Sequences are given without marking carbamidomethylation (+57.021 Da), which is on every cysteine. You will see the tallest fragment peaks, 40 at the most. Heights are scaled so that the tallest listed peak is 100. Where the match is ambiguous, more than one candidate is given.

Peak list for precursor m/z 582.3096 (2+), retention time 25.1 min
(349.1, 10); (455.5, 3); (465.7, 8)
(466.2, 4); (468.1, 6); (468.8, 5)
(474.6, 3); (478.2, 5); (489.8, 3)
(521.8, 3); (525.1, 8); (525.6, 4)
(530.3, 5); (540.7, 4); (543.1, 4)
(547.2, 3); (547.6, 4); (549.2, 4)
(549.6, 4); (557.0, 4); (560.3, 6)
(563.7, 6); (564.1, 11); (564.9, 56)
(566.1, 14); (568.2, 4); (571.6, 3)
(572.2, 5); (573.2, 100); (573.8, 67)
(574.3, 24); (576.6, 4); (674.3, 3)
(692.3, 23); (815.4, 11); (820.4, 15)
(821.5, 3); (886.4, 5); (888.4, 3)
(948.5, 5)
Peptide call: NTQKITEAMK
Conf.: high, 99%
Matched intensity: 43%; Bond coverage: 7 of 9; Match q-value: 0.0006; Neutral mass: 1162.605 Da
Peak identities:
* 573.2 = parent-H2O(2+)
* 692.3 = y6
* 820.4 = y7
* 815.4 = b7
* 349.1 = y3
* 525.1 = y9(2+)
* 465.7 = y8-H2O(2+)
* 948.5 = y8
* 478.2 = y4
* 886.4 = b8
* 568.2 = b5-NH3
* 821.5 = y7 iso1
* 674.3 = y6-H2O

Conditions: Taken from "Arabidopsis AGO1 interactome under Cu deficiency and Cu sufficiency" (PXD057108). The sample material stems from Arabidopsis thaliana. Experimental condition: strain: Col-0; material: seedlings; time: 12 days growth; extract: Strep-Tactin affinity purification of TST-AGO1 complexes. Enzymatic digestion was performed using trypsin. Precursors were fragmented using CID; instrument: Orbitrap Fusion. The fragment scans are low resolution (about ±0.5 m/z).